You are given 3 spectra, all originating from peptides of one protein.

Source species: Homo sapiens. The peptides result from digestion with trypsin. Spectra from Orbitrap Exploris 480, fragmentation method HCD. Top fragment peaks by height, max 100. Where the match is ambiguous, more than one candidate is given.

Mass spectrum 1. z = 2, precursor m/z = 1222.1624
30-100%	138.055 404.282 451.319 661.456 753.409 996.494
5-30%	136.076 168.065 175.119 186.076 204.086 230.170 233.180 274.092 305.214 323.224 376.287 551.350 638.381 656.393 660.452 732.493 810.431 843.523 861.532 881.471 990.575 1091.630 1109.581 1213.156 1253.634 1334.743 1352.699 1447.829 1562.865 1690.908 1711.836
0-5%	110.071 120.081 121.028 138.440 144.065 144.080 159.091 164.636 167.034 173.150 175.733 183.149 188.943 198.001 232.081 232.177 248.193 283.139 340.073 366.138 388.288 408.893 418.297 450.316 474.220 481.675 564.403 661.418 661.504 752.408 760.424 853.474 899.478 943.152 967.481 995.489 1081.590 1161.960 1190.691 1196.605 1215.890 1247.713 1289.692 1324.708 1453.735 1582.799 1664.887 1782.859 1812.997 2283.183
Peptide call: [TMTpro]-VFSN[Deamidated]GADLSGVTEEAPLK[TMTpro]
Estimated confidence: 0.99
Identified fragments:
120.08: imm F
305.21: intact tag
376.29: a1
404.28: b1
451.32: y1
551.35: b2
564.40: y2
638.38: b3
661.46: y3
732.49: y4
753.41: b4
810.43: b5
843.52: y5-H2O
853.47: a6
861.53: y5
881.47: b6
990.58: y6
996.49: b7
1091.63: y7
1109.58: b8
1190.69: y8
1196.61: b9
1213.16: prec-H2O++
1247.71: y9
1253.63: b10
1324.71: a11
1334.74: y10
1352.70: b11
1447.83: y11
1453.74: b12
1562.87: y12
1582.80: b13
1690.91: y14
1711.84: b14
1782.86: b15

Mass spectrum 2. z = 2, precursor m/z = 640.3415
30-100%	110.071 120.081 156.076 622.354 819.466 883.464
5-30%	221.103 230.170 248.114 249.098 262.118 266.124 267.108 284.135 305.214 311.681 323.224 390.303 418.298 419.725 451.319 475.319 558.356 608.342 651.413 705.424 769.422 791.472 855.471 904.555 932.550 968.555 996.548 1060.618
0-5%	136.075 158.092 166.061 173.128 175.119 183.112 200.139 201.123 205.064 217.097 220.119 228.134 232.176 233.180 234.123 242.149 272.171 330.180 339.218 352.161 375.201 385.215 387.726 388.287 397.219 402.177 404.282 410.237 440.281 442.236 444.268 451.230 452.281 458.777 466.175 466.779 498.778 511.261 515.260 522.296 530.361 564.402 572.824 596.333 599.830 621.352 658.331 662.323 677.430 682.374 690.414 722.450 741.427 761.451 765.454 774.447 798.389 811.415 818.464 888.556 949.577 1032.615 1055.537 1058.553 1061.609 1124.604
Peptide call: [TMTpro]-LGM[Oxidation]FNIQH
Estimated confidence: 0.99
Identified fragments:
110.07: imm H
120.08: imm F
156.08: y1
200.14: int. NI-CO
205.06: int. GM[Oxidation]
228.13: int. NI
234.12: int. FN-CO
242.15: int. IQ
262.12: int. FN
266.12: y2-H2O
267.11: y2-NH3
284.14: y2
305.21: intact tag
375.20: int. FNI
390.30: a1
397.22: y3
418.30: b1
466.18: int. GM[Oxidation]FN
475.32: b2
511.26: y4
558.36: b3-CH4SO
608.34: prec-CH4SO++
622.35: b3
658.33: y5
705.42: b4-CH4SO
741.43: a4
769.42: b4
798.39: y7-CH4SO
819.47: b5-CH4SO
855.47: a5
883.46: b5
932.55: b6-CH4SO
968.56: a6
996.55: b6
1124.60: b7

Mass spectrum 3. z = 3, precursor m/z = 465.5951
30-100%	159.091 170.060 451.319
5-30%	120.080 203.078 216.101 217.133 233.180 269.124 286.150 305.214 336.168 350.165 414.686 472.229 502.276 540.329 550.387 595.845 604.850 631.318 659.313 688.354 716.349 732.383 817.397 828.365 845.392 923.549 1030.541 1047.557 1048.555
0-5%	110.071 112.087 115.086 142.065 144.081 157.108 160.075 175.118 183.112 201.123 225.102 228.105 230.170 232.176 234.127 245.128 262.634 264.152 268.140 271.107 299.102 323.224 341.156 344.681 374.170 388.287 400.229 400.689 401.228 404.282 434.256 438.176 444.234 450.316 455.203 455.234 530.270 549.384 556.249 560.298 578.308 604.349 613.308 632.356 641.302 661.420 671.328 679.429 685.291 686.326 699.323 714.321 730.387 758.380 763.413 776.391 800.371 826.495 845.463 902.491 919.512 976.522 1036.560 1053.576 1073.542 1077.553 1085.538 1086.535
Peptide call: WERPFEVK[TMTpro]
Estimated confidence: 0.99
Identified fragments:
112.09: imm R-NH3
120.08: imm F
159.09: imm W
217.13: int. PF-CO
228.11: b3-NH3++
245.13: int. PF
268.14: int. ER-H2O
286.15: int. ER
305.21: intact tag
350.17: b5-NH3++
374.17: int. PFE
401.23: int. RPF
414.69: b6-NH3++
444.23: a3
451.32: y1
455.20: b3-NH3
472.23: b3
530.27: int. ERPF
540.33: y6++
550.39: y2
595.85: y7-H2O++
604.85: y7++
661.42: y3-H2O
679.43: y3
688.35: a5
699.32: b5-NH3
716.35: b5
817.40: a6
826.50: y4
828.37: b6-NH3
845.39: b6
923.55: y5

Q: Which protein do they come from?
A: Alpha-1-antitrypsin (SERPINA1, P01009).

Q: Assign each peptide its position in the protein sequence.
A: WERPFEVK (218-225), LGMFNIQH (248-255), VFSNGADLSGVTEEAPLK (335-352).

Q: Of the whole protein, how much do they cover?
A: A total of 34 of 418 residues (8%).